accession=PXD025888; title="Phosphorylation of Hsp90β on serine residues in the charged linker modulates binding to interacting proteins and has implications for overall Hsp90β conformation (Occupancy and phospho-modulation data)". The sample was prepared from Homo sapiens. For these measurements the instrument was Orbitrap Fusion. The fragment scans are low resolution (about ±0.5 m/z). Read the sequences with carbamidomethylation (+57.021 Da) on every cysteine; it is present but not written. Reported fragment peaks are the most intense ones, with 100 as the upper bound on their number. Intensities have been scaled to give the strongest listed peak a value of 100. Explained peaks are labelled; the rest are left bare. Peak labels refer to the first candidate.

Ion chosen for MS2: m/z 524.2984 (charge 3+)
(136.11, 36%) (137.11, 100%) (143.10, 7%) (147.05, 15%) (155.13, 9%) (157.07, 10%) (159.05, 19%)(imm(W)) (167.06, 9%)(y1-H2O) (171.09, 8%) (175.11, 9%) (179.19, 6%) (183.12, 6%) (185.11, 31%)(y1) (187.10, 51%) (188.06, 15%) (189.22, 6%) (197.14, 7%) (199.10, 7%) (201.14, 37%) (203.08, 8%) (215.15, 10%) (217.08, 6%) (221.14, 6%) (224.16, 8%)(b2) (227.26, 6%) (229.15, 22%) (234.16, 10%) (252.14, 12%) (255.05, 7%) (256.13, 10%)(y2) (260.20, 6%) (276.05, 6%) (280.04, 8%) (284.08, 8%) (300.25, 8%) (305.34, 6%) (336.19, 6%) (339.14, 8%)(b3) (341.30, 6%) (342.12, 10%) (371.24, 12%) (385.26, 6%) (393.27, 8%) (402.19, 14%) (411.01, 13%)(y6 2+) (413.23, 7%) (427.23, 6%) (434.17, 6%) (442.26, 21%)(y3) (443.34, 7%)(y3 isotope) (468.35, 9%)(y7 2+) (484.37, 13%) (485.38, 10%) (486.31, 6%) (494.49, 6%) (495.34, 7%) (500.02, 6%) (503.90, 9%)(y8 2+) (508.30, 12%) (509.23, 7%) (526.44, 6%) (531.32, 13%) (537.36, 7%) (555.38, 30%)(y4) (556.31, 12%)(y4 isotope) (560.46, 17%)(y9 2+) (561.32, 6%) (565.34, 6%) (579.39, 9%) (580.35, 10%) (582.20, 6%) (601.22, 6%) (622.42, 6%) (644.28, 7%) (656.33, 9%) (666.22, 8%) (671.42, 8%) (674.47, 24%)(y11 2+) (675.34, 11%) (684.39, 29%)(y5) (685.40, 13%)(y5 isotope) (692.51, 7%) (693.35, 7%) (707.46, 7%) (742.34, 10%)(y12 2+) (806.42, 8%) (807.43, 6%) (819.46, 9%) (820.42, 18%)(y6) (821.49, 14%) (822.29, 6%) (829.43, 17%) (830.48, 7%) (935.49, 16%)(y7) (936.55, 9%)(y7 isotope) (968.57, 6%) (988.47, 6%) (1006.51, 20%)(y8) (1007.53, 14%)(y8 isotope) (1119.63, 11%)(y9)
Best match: SK[+8.0142]DLLADK[+8.0142]ELWAR[+10.0083]
How sure: very strong
Mods: a heavy SILAC label on K2, a heavy SILAC label on K8 and a heavy SILAC label on R13
Backbone bonds with an ion: 12 of 12
From protein: Unconventional prefoldin RPB5 interactor 1 (URI1, O94763)
Location: 201-213
Species: Homo sapiens
Observed mass: 1569.873 Da